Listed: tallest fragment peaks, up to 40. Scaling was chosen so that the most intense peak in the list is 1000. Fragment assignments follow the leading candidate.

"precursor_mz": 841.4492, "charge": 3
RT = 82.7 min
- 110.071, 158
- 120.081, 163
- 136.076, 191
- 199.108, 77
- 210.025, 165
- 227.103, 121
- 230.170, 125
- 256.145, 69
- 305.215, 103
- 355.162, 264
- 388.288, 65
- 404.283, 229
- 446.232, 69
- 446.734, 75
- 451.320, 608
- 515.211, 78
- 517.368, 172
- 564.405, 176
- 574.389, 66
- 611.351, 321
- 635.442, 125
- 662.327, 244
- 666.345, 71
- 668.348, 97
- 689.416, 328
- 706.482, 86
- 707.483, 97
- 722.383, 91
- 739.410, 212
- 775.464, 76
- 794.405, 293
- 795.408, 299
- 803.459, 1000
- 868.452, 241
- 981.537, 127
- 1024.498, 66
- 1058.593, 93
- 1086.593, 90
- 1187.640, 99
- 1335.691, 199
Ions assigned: 451.32 is y1, 611.35 is y2, 739.41 is y3, 868.45 is y4, 981.54 is y5, 1335.69 is y8, 668.35 is y8(2+), 404.28 is b1, 517.37 is b2, 574.39 is b3, 689.42 is b4, 803.46 is b5, 1086.59 is b7, 1187.64 is b8, 722.38 is y3-17, 775.46 is a5, 1058.59 is a7, 199.11 is internal TP, 227.10 is internal PE, 355.16 is internal PEQ, 305.22 is tag ion
Call: (+304.21)-VIGDNPWTPEQLEQC(+57.02)K(+304.21) (0.99)
Mods: a TMTpro tag on the N-terminus, carbamidomethylation on C15 and a TMTpro tag on K16; Elemental formula: C99[13C]14H178N24[15N]4O34S; Error: +5.0 ppm; Bond coverage: 12 of 15; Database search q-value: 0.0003; Source protein: Proteasome adapter and scaffold protein ECM29 (Ecpas, Q6PDI5); Location: 224-239; Measured neutral mass: 2521.326 Da; Residues whose order the peaks leave open: P6-W7, P9-Q11

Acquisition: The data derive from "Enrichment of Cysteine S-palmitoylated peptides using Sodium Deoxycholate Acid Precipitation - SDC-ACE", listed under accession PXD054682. Species listed for the study: Acyrthosiphon pisum and Mus musculus. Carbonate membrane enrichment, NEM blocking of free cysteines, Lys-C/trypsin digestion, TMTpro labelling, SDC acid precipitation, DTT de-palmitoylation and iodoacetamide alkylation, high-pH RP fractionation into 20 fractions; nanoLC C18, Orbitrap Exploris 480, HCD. The sample: material: tissue membrane protein fraction (pooled TMT mix of six tissues); tmt channels: kidney, heart, brain, liver, brown adipose tissue, white adipose tissue (2 replicates each), tissue mixture; extract: SDC-ACE enriched de-palmitoylated peptides; method: TMTpro labelling, high pH RP fractionation, Orbitrap Exploris 480, HCD; fraction: high pH fraction 05. Protease used: trypsin. MS/MS fragmentation: HCD.